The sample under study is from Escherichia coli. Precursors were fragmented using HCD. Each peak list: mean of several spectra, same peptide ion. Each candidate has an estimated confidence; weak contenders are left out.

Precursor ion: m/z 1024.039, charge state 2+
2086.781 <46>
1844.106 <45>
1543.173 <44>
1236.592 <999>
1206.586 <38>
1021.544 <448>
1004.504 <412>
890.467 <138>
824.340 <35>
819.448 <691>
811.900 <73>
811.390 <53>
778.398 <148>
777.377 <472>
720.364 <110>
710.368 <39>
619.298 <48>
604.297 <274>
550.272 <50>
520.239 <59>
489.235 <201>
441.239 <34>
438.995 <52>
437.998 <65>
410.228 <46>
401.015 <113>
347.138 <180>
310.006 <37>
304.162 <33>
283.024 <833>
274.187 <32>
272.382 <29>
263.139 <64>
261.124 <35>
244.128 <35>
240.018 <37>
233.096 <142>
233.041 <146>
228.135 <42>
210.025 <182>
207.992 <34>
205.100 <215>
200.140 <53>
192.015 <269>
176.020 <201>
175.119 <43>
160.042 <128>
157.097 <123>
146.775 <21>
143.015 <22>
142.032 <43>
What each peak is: 175.119 y1 +R | 304.162 y2 +E | 520.239 y4 +SE | 619.298 y5 +V | 720.364 y6 +T | 777.377 y7 +G | 890.467 y8 +L | 1004.504 y9 +N | 1236.592 y11 +TM | 347.138 int. TMN
Match: ARNLLSRTMNLGTVSEER
Posterior probability: 99%
Monoisotopic mass: 2046.0640 Da; Backbone bonds with an ion: 9 of 17; Residues whose order the peaks leave open: A1-R7, T8-M9, S15-E16